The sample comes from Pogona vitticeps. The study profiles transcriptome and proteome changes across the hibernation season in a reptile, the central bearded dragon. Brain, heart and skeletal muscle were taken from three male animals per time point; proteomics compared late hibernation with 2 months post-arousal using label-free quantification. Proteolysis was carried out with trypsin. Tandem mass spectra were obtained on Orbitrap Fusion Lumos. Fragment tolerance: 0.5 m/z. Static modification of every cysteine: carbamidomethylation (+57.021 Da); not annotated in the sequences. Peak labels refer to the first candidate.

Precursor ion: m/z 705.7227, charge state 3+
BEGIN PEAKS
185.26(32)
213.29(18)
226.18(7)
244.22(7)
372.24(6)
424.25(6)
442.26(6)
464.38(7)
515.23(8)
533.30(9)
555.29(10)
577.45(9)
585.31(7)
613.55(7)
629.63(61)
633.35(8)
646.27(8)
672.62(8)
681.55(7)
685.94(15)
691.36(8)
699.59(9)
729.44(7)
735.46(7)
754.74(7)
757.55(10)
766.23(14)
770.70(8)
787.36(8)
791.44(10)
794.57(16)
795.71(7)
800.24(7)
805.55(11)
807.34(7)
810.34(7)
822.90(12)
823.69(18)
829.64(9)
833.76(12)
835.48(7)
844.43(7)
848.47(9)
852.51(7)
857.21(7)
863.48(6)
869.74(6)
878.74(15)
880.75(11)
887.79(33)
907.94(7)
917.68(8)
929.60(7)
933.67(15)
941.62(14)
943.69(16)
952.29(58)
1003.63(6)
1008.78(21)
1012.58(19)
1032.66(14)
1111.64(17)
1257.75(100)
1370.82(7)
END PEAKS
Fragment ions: 1257.75: y11, 629.63: y11^2, 952.29: y16^2, 887.79: y15^2, 185.26: a2, 1008.78: y17^2, 213.29: b2, 878.74: y15-H2O^2, 933.67: y8, 685.94: y12^2, 766.23: y13^2, 1032.66: y9, 822.90: y14^2, 805.55: y7, 577.45: y5, 533.30: b9-H2O^2, 464.38: y4, 1370.82: y12, 585.31: b5
Shortlist:
* VLEENCIPQVKDIIFAVK - very strong
Chemical formula: C96H159N23O28S | Intensity explained: 53% | Bonds covered: 12 of 17 | From protein: Pyruvate dehydrogenase E1 component subunit beta (PDHB, A0A6J0TU79) | Residues: 345-362 | Observed mass: 2114.146 Da | Residues whose order the peaks leave open: P8-Q9, D12-I13, F15-K18